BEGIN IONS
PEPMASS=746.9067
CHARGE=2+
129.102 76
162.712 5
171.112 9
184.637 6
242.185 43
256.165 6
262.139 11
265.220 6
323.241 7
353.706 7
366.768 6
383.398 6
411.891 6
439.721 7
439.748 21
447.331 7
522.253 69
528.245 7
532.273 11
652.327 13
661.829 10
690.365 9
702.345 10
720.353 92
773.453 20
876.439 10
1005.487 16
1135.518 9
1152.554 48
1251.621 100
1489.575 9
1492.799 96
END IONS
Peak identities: [(129.10, "y1-H2O"), (242.19, "b2"), (262.14, "y2"), (323.24, "b3-H2O"), (522.25, "y4"), (690.37, "y12²⁺"), (702.35, "y6-H2O"), (720.35, "y6"), (773.45, "b7"), (876.44, "y8"), (1005.49, "y9"), (1135.52, "y10-NH3"), (1152.55, "y10"), (1251.62, "y11"), (1492.80, "precursor")]
ID: LKVFEGVPTPYDK
Assignment confidence: 0.99
Also possible: -
Chemical formula: C71H109N15O20 | Monoisotopic mass: 1491.7973 Da | Bond coverage: 8 of 12 | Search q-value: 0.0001 | Order not shown by the fragments: G6-V7, P8-T9, P10-Y11, D12-K13

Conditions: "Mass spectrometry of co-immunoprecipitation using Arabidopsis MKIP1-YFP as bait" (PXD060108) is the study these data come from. Sample from Arabidopsis thaliana. Soluble leaf proteins immunoprecipitated with anti-YFP µMACS beads; TCA precipitation, microwave trypsin digestion, optional Phoenix cleanup; nanoAcquity C18 90-min gradient, Q Exactive DDA top12 HCD; MaxQuant. Conditions of this sample: strain: Col-0; extract: anti-YFP co-immunoprecipitate. Protease used: trypsin. Spectra from Q Exactive. The software merged each recognised isotope cluster into one peak at charge 1.